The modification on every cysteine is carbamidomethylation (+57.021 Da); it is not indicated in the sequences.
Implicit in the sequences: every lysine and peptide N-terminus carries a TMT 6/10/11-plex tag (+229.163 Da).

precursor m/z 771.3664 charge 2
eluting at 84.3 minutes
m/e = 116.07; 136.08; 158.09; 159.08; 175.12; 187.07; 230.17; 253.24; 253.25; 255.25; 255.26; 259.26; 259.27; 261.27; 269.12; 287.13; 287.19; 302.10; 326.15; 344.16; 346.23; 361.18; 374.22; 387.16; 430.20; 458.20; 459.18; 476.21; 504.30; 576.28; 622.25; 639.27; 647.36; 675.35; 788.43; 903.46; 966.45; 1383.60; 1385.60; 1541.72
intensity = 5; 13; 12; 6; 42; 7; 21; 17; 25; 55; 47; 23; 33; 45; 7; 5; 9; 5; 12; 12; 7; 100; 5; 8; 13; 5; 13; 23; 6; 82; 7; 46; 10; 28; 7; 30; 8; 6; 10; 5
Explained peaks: 175.12 = y1+ +R, 361.18 = y3+ +GE, 476.21 = y4+ +N(deam), 639.27 = y5+ +Y, 966.45 = y8+ +VID, 287.19 = b1+ +G, 374.22 = b2+ +S, 576.28 = b4+ +SD, 675.35 = b5+ +V, 788.43 = b6+ +I, 903.46 = b7+ +D, 158.09 = y1-NH3+, 287.13 = y2-NH3+, 344.16 = y3-NH3+, 458.20 = y4-H2O+, 459.18 = y4-NH3+, 622.25 = y5-NH3+, 346.23 = a2+, 647.36 = a5+, 1541.72 = prec+, 159.08 = int. GE-CO, 187.07 = int. GE, 302.10 = int. N(deam)GE, 136.08 = immonium Y, 230.17 = whole tag
Call: GSSDVIDYN(deam)GER, firm, 99%
Formula: C61[13C]4H101N16[15N]O26 | Matched intensity: 62% | Bonds covered: 9 of 11 | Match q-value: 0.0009

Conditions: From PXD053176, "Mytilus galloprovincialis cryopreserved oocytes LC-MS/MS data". The specimen is from Mytilus galloprovincialis. Sample details: material: oocytes; multiplexed conditions: seawater control, DMSO 1.5 M, ethylene glycol 1.5 M, each cryoprotectant with flash freezing or monitored slow freezing; fraction: 1. enzyme=trypsin. Analysis was carried out on LTQ Orbitrap Elite.